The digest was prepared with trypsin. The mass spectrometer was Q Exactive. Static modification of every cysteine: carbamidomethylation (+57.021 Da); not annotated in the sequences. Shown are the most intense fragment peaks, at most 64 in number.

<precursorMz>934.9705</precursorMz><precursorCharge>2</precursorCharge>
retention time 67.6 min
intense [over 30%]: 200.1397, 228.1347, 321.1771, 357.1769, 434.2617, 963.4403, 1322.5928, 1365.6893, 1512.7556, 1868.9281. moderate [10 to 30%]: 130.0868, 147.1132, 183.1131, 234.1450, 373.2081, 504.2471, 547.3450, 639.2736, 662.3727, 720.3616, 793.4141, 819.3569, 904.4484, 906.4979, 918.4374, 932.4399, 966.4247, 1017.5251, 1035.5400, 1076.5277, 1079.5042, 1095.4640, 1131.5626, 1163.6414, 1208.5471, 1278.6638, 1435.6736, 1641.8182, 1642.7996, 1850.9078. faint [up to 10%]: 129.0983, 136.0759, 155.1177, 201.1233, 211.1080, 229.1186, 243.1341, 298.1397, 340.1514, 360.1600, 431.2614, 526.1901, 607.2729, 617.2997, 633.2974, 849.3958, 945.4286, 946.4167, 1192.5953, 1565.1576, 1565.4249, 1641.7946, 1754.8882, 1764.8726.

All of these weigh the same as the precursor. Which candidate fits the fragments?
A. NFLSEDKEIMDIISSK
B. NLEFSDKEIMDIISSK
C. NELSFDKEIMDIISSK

Option B: NLEFSDKEIMDIISSK.

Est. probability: 99%
Fragment annotation:
- parent, 1868.9281
- y3, 321.1771
- y13, 1512.7556
- b2, 228.1347
- a2, 200.1397
- b11, 1322.5928
- b3, 357.1769
- y12, 1365.6893
- b8, 963.4403
- y4, 434.2617
- y9, 1035.5400
- y8, 906.4979
- b9, 1076.5277
- y7, 793.4141
- y2, 234.1450
- y5, 547.3450
- y10, 1163.6414
- b12, 1435.6736
- b4, 504.2471
- y1, 147.1132
- y6, 662.3727
- y14 isotope, 1642.7996
- y11, 1278.6638
- internal IS-H2O, 183.1131
- y1-NH3, 130.0868
- y9-H2O, 1017.5251
- b8-H2O, 945.4286
- b2-NH3, 211.1080
- internal DI, 229.1186
- y14, 1641.7946
- internal IS, 201.1233
- internal IMD, 360.1600
- internal LE, 243.1341
- b8-NH3, 946.4167
- b3-NH3, 340.1514
- y15, 1754.8882